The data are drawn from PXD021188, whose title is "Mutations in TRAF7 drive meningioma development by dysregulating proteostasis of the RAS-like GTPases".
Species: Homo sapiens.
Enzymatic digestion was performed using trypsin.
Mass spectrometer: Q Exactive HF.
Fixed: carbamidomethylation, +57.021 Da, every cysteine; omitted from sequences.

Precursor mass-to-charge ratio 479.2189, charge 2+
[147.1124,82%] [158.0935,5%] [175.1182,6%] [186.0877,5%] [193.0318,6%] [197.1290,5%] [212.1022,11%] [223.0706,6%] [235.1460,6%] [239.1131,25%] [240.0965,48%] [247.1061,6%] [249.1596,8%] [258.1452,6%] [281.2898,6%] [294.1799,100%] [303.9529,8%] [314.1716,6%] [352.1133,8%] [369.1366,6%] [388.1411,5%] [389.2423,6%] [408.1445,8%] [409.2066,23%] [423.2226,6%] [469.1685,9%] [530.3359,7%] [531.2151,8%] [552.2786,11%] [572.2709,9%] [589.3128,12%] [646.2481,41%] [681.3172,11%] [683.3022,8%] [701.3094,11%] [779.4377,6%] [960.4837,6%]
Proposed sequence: QQEYDFK [99%]
Calculated mass: 956.4240 Da
Precursor mass error: -0.7 ppm
Protein match: Lamin-B2 (LMNB2, Q03252)
Precursor neutral mass: 956.423 Da
Order not shown by the fragments: none
Ions assigned: 294.18 is y2, 147.11 is y1, 240.10 is b2-NH3, 646.25 is b5-H2O, 239.11 is b2-H2O, 409.21 is y3, 701.31 is y5, 572.27 is y4, 683.30 is y5-H2O, 531.22 is b4-H2O, 369.14 is b3-NH3